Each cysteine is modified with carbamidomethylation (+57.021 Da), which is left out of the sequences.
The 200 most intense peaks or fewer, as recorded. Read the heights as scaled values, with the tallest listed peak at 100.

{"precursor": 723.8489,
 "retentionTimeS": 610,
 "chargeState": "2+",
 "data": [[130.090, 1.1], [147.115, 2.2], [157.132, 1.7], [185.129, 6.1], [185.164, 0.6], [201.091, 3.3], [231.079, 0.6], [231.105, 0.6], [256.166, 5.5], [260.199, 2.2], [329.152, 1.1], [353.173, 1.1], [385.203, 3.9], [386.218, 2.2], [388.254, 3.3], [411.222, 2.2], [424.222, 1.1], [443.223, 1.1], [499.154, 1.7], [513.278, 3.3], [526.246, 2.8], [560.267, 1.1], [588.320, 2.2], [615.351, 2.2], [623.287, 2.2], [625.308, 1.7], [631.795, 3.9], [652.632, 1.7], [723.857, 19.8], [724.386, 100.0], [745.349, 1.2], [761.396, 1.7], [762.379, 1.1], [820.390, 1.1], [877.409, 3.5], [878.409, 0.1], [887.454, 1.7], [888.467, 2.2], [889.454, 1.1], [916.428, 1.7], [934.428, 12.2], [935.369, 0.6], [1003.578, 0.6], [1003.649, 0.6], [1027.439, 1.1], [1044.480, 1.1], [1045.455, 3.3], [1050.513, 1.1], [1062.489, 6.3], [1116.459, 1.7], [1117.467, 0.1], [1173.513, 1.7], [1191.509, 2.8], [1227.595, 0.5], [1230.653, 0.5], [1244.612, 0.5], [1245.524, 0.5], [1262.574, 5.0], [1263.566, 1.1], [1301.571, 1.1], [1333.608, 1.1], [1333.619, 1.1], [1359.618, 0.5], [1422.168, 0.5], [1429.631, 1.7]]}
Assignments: [(147.115, "y1"), (157.132, "a2"), (185.129, "b2"), (256.166, "b3"), (260.199, "y2"), (385.203, "b4"), (388.254, "y3"), (623.287, "y11-17^2"), (631.795, "y11^2"), (877.409, "y7"), (878.409, "y7 iso1"), (916.428, "y8-18"), (934.428, "y8"), (1044.480, "y9-18"), (1045.455, "y9-17"), (1062.489, "y9"), (1173.513, "y10-18"), (1191.509, "y10"), (1245.524, "y11-17"), (1262.574, "y11"), (1333.608, "y12")]
Ranked matches:
* LAAEQGCEAEQLK, 0.99
Calculated monoisotopic mass: 1445.6820 Da | Cleavages seen: 9 of 12 | Order not fixed by the main ion series: C7-E10

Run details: Conditions of this sample: organism: Schwanniomyces etchellsii; strain: CECT 11406; material: yeast cells. Protease for the digest: trypsin. Acquisition was done on TripleTOF 6600+.